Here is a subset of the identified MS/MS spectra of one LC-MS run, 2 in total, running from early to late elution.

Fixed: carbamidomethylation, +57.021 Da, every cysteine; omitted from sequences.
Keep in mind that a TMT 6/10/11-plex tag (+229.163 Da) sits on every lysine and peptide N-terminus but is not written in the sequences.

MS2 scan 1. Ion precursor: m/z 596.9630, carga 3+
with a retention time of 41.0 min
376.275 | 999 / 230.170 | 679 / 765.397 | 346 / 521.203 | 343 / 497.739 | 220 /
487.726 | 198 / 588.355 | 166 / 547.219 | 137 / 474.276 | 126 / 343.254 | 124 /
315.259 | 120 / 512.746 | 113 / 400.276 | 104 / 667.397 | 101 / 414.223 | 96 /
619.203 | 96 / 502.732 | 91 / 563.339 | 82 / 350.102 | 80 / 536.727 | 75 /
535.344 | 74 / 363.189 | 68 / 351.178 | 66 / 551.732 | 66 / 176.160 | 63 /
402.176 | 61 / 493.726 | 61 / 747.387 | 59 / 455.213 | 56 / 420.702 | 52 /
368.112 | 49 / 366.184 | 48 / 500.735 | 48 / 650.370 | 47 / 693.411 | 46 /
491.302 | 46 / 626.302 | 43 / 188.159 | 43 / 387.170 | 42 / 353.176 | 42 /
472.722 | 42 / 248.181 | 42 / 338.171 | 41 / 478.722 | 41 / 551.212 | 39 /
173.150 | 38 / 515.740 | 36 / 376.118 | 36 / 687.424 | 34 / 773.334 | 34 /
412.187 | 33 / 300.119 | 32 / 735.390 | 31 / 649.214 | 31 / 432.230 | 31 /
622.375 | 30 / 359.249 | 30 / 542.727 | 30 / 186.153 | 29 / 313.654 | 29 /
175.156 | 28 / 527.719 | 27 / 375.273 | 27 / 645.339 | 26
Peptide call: IGYSDPSDVPDK with a calcium ion in place of two protons (+37.947 Da); the site is not settled
Match confidence: 0.90
Fragment ions: 230.170 is tag ion, 300.119 is SDP internal, 315.259 is a1, 343.254 is b1, 350.102 is D[+37.9469]VP internal, 359.249 is y1-NH3, 376.275 is y1, 400.276 is b2, 412.187 is y5-NH3²⁺, 420.702 is y5²⁺, 455.213 is y6-H2O²⁺, 474.276 is y2-NH3, 491.302 is y2, 512.746 is y7²⁺, 535.344 is a3, 563.339 is b3, 588.355 is y3, 622.375 is a4, 649.214 is PSD[+37.9469]VPD internal, 650.370 is b4, 687.424 is y4, 747.387 is b5-H2O, 765.397 is b5

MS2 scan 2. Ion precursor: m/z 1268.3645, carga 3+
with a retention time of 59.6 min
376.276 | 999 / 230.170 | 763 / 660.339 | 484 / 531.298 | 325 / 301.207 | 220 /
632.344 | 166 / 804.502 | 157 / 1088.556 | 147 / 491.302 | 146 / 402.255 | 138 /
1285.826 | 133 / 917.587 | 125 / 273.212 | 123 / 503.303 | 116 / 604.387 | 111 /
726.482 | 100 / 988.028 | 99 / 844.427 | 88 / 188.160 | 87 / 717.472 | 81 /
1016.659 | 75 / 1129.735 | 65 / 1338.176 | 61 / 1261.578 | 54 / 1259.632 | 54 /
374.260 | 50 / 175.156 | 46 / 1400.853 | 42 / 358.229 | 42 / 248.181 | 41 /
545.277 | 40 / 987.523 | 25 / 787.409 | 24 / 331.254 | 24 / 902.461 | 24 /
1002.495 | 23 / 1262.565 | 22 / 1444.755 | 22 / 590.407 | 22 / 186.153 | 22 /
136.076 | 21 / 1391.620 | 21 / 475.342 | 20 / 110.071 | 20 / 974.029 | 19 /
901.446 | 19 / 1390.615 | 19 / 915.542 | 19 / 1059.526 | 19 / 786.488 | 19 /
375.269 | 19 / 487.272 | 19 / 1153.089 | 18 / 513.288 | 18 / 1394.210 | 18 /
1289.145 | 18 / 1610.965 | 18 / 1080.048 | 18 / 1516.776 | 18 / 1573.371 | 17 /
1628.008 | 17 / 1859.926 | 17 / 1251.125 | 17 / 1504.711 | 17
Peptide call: ATEEPSGTGSDELIKSDQVN[+0.9840]GVLVLSLLDK
Match confidence: 0.99
Fragment ions: 230.170 is tag ion, 273.212 is a1, 301.207 is b1, 374.260 is a2, 376.276 is y1, 402.255 is b2, 491.302 is y2, 503.303 is a3, 513.288 is b3-H2O, 531.298 is b3, 604.387 is y3, 632.344 is a4, 660.339 is b4, 717.472 is y4, 786.488 is y5-H2O, 804.502 is y5, 844.427 is b6, 901.446 is b7, 917.587 is y6, 987.523 is b15²⁺, 1002.495 is b8, 1016.659 is y7, 1059.526 is b9, 1080.048 is b17-NH3²⁺, 1088.556 is b17²⁺, 1129.735 is y8, 1251.125 is b20-NH3²⁺, 1259.632 is b20²⁺, 1261.578 is b11, 1285.826 is y10, 1390.615 is b12, 1391.620 is b12 13C, 1394.210 is b23²⁺, 1400.853 is y11, 1610.965 is y13-NH3

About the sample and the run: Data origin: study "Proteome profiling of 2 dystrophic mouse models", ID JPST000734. Sampled organism(s): Mus musculus. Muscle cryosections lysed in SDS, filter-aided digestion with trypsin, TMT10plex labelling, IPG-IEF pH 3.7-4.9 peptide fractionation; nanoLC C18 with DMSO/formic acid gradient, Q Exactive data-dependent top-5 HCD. Sample conditions: strain: C57BL/6 background; material: tibialis anterior muscle; health: mixed: healthy and Duchenne muscular dystrophy models; time: 16 weeks of age; multiplexed genotypes: wild type, mdx, mdx52 (3 mice each); fraction: IEF fraction 11. Enzymatic digestion was performed using trypsin. Data were collected with HCD fragmentation on Q Exactive.